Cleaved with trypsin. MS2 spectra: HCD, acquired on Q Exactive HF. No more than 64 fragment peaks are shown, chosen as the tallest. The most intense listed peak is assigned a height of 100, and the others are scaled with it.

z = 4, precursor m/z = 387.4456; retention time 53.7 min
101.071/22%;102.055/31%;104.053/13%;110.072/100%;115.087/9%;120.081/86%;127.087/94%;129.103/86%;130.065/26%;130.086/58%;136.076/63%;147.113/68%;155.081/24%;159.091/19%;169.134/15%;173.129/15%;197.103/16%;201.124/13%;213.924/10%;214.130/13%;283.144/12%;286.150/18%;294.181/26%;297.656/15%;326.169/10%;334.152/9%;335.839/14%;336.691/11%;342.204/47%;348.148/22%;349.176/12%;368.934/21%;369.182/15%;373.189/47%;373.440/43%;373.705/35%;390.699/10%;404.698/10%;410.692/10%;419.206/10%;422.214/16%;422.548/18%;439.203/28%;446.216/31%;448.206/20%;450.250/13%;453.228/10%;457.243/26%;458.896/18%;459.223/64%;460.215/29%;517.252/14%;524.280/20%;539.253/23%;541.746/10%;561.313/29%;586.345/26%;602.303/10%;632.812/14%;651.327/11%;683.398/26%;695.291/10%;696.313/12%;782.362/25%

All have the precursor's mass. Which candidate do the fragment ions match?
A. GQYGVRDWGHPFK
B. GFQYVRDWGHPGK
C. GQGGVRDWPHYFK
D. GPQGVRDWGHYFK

The peptide is GPQGVRDWGHYFK (D). Compare the matched b and y ions: 2 for A, 1 for B, 4 for C and 11 for D.

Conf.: 0.99
Annotated peaks: 147.113 (y1); 294.181 (y2); 457.243 (y3); 297.656 (y4(2+)); 651.327 (y5); 326.169 (y5(2+)); 419.206 (y6(2+)); 632.812 (y10(2+)); 422.214 (y10(3+)); 373.189 (y12(4+)); 155.081 (b2); 283.144 (b3); 129.103 (y1-H2O); 130.086 (y1-NH3); 410.692 (y6-NH3(2+)); 127.087 (a2); 101.071 (immonium Q); 110.072 (immonium H); 120.081 (immonium F); 136.076 (immonium Y); 159.091 (immonium W); 373.440 (y12(4+)+i); 422.548 (y10(3+)+i)